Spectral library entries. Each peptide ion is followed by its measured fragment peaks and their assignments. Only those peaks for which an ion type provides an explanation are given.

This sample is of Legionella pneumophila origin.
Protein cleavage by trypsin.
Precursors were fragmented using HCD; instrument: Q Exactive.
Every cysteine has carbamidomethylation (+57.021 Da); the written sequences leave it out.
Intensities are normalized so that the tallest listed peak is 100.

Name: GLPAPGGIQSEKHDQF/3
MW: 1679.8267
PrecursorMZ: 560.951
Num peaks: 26
101.0713 10 imm(Q)
102.0553 6 imm(E)
110.0715 6 imm(H)
120.0809 25 imm(F)
143.1178 80 a2
166.0863 7 y1
171.1127 17 b2
212.1029 11 internal PGG
268.1653 9 b3
276.1339 8 y2-H2O
277.1181 10 y2-NH3
294.1445 8 y2
325.1866 12 internal PGGI
380.1927 6 internal PAPGG
453.2456 5 internal PGGIQ
493.2761 5 b6
546.2306 11 y4
623.2958 10 y11^2
662.8177 6 y12-H2O^2
663.3117 10 y12-NH3^2
671.8230 100 y12^2
707.3381 13 y13^2
755.8678 10 y14^2
890.3998 13 y7
1001.4337 6 y8-NH3
1018.4581 6 y8
Conf.: confident, 99%

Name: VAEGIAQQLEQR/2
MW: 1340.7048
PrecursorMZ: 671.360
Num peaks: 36
102.0553 4 imm(E)
143.1178 30 a2
171.1127 48 b2
173.0920 3 internal AE-CO
175.1189 13 y1
187.0712 8 internal EG
200.1029 3 internal AQ
201.0869 8 internal AE
242.1497 5 internal QL
258.1082 13 internal EQ
272.1602 4 a3
282.1445 5 b3-H2O
300.1550 13 b3
303.1771 20 y2
353.1817 6 internal QLE-H2O
357.1765 18 b4
371.1921 13 internal QLE
428.2157 3 y7-NH3^2
432.2198 18 y3
442.2657 16 a5
470.2606 5 b5
545.3040 17 y4
655.3528 3 y5-H2O
656.3343 3 y5-NH3
673.3626 24 y5
783.4106 3 y6-H2O
784.3932 7 y6-NH3
801.4211 34 y6
855.4315 6 y7-NH3
872.4575 100 y7
985.5414 11 y8
1025.5367 3 y9-NH3
1042.5635 35 y9
1153.5961 3 y10-H2O
1171.6060 17 y10
1242.6431 4 y11
Conf.: confident, 99%

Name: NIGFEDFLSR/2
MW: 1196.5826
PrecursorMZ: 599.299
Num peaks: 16
120.0809 100 imm(F)
173.1284 4 internal LS-CO
175.1189 6 y1
177.1021 12 internal GF-CO
183.1127 14 internal LS-H2O
200.1392 94 a2
201.1232 3 internal LS
205.0970 10 internal GF
228.1341 21 b2
257.1605 5 a3
285.1554 7 b3
522.3030 17 y4
637.3301 12 y5
766.3730 14 y6
913.4409 11 y7
970.4623 96 y8
Conf.: confident, 99%

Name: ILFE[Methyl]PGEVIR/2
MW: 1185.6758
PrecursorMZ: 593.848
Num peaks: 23
120.0813 25 imm(F)
175.1195 5 y1
199.1809 46 a2
201.1238 14 internal EV-CO
227.1758 46 b2
229.1188 5 internal EV
233.1654 5 internal LF-CO
261.1602 5 internal LF
263.1395 20 internal FE[Methyl]-CO
284.1244 2 internal PGE
291.1342 11 internal FE[Methyl]
335.6984 11 y6^2
374.2445 13 b3
383.1925 3 internal PGEV
387.2716 4 y3
398.2223 5 y7-H2O^2
404.2186 5 internal LFE[Methyl]
573.3375 6 y5
653.3637 4 b6-H2O
670.3899 100 y6
813.4484 22 y7
960.5170 62 y8
1073.6019 5 y9
Conf.: fairly confident, 90%